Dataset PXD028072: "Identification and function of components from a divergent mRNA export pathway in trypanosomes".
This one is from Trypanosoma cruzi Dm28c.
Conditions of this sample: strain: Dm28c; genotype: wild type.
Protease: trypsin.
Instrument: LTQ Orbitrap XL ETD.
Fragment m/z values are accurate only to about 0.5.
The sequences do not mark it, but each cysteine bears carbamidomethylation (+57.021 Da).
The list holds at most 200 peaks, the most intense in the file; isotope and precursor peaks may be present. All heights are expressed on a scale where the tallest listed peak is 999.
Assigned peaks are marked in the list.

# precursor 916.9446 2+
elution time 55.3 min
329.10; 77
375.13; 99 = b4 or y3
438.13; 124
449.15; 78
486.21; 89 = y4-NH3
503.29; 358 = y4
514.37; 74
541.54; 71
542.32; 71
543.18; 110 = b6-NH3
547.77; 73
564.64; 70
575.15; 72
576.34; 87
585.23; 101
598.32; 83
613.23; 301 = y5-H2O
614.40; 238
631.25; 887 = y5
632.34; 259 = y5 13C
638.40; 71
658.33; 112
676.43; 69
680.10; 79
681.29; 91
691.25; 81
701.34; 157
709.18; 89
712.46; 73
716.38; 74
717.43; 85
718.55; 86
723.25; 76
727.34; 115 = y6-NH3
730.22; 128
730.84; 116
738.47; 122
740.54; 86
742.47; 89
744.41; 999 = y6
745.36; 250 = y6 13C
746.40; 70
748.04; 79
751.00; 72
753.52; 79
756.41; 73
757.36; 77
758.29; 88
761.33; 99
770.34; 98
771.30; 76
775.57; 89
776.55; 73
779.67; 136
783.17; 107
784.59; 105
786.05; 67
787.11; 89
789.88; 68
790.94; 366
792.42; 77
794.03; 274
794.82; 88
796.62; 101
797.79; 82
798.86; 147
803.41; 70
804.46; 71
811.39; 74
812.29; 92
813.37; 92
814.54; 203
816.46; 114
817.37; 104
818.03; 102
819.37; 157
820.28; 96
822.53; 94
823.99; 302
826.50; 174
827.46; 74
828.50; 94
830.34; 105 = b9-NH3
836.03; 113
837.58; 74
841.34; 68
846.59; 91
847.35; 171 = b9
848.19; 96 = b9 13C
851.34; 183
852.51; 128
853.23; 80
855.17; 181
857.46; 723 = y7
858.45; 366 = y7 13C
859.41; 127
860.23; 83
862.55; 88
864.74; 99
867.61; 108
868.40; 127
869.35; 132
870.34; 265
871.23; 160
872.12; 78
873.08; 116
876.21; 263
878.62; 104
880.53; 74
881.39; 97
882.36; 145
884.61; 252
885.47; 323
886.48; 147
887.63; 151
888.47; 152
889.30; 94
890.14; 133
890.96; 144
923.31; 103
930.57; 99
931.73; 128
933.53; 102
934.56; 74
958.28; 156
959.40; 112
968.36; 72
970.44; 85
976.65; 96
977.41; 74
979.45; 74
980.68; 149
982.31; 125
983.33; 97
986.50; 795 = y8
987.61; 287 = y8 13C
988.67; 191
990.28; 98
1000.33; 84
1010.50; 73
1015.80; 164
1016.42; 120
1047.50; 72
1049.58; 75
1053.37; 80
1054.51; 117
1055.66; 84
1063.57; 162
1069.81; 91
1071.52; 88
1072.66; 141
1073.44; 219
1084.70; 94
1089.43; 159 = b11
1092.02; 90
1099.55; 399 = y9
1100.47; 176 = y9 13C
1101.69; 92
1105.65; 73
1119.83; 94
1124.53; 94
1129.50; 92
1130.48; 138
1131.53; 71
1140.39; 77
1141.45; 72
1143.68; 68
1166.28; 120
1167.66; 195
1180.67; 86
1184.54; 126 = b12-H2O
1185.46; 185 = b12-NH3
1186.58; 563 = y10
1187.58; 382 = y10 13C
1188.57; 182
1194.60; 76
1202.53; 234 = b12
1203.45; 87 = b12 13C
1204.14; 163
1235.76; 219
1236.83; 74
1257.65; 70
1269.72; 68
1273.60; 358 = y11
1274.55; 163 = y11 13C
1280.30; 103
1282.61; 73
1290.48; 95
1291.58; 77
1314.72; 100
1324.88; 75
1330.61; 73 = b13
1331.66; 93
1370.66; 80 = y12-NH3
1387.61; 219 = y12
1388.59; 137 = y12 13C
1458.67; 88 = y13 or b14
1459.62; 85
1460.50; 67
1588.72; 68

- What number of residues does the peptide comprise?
  17 amino acid residues.

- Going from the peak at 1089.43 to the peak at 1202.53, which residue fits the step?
  The peaks are 113.10 apart, matching leucine or isoleucine (L/I) with residue mass 113.08.

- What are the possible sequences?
  GMADANSSLELLQQEAR
Confidence in the match: 99%